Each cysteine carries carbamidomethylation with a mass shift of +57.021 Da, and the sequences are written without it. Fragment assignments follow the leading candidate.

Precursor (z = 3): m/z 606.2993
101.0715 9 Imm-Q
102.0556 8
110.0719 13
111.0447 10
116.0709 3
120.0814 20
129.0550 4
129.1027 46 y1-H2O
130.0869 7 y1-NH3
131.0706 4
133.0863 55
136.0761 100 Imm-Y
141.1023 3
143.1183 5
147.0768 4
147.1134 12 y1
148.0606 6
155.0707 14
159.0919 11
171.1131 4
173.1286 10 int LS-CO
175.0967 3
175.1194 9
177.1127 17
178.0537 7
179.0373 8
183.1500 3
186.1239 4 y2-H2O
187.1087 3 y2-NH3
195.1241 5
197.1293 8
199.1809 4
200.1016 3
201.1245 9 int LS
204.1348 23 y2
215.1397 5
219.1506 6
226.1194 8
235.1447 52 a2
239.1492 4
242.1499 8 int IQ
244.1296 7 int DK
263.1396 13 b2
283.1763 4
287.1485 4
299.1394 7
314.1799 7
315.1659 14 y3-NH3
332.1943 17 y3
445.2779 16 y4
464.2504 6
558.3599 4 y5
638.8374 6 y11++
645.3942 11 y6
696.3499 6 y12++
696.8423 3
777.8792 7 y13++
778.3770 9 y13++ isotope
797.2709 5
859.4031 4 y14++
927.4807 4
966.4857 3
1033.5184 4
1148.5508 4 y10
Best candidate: VYYDKDCDLSIIQGK
Assignment confidence: very high, 99%
Competing matches: none close
Theoretical neutral mass: 1815.8713 Da | Share of listed intensity explained: 57% | Bond coverage: 11 of 14 | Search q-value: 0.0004 | Measured neutral mass: 1815.876 Da

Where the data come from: The sample was digested using trypsin. MS instrument: Q Exactive | fragmentation: HCD.